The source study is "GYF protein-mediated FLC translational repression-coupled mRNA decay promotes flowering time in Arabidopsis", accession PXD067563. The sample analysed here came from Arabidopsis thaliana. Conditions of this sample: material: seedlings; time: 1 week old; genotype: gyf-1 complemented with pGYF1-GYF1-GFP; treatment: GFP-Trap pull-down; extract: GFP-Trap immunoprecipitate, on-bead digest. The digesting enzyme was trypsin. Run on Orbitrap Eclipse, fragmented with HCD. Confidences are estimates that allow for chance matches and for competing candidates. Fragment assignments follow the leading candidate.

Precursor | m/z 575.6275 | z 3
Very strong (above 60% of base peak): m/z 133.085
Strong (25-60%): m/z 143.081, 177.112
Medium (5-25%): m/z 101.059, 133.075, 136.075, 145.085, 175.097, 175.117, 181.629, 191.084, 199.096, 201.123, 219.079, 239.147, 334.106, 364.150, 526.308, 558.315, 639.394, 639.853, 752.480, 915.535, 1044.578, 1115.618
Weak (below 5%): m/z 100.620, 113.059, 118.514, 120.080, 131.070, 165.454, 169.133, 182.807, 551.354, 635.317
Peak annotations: 175.12 y1, 526.31 y4, 639.39 y5, 752.48 y6, 915.54 y7, 1044.58 y8, 1115.62 y9, 558.32 y9++, 639.85 y10++, 219.08 b2, 334.11 b3, 191.08 a2, 364.15 internal-YAE, 136.08 immonium Y
Plausible peptides:
1. SMDLYAEYILHTLR | 0.99
PTMs: none
Precursor error: +0.2 ppm
Intensity explained: 36%
Bond coverage: 10 of 13
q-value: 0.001
Peptide ends: one end was not made by the enzyme
Residues whose order the peaks leave open: S1-M2, H11-L13